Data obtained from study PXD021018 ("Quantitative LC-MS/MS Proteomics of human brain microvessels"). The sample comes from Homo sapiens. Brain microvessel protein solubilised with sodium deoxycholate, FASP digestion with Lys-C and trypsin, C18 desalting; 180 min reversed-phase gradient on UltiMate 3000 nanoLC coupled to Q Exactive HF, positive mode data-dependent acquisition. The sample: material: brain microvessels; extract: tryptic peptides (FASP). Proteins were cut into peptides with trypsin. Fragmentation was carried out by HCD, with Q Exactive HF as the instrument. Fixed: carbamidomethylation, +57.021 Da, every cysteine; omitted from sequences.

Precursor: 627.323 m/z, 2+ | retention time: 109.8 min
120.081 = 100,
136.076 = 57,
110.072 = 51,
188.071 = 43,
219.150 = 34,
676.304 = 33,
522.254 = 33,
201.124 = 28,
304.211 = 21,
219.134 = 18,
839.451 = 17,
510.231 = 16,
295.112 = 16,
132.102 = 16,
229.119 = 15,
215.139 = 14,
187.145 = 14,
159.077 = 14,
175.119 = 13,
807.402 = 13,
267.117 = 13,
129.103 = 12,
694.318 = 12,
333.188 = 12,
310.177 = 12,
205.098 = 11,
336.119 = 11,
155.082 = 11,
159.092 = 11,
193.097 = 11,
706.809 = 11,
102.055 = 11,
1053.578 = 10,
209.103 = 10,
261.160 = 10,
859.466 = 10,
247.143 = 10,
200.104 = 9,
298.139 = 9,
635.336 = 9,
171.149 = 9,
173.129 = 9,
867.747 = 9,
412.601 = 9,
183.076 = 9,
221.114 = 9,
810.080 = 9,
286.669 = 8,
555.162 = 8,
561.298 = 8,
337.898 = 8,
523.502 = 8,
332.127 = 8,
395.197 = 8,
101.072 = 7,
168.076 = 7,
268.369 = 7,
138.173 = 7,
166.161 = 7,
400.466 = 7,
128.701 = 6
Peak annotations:
y1 132.102
y2 219.134
b2 209.103
b5 510.231
b7 694.318
b8 807.402
y2-H2O 201.124
b7-H2O 676.304
imm(H) 110.072
Peptide call: HAVSDPSILDSL
Chance of being right: 0.99
Could also be: none found
PTMs: none | Monoisotopic mass: 1252.6299 Da | Share of listed intensity explained: 21% | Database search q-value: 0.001 | Species: Homo sapiens | Observed mass: 1252.631 Da | Termini: one end was not made by the enzyme